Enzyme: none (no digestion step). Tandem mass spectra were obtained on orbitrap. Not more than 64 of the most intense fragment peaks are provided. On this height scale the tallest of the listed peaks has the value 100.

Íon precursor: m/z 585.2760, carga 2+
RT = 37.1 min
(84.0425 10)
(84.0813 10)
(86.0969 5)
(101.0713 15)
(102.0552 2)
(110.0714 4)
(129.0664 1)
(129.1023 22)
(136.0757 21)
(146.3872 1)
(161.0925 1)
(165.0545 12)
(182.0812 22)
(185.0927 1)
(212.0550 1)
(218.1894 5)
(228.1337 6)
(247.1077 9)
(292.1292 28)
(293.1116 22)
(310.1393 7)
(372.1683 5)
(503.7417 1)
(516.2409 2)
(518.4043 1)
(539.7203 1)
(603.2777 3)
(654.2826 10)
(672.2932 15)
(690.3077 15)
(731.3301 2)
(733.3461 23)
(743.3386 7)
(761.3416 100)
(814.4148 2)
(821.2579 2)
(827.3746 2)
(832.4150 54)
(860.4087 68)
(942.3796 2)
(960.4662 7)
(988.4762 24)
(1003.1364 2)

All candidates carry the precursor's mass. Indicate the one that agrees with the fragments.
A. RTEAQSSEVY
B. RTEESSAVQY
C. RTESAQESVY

Candidate B. b and y ion matches: 2 for A, 8 for B and 2 for C.

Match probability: 99%
Explained peaks:
m/z 101.0713: immonium Q
m/z 102.0552: immonium E
m/z 136.0757: immonium Y
m/z 182.0812: y(1)
m/z 228.1337: int(VQ)
m/z 292.1292: y(2)-H2O
m/z 293.1116: y(2)-NH3
m/z 310.1393: y(2)
m/z 372.1683: b(7)-H2O++
m/z 516.2409: b(4)
m/z 603.2777: b(5)
m/z 672.2932: b(6)-H2O
m/z 690.3077: b(6)
m/z 733.3461: a(7)
m/z 743.3386: b(7)-H2O
m/z 761.3416: b(7)
m/z 832.4150: a(8)
m/z 860.4087: b(8)
m/z 988.4762: b(9)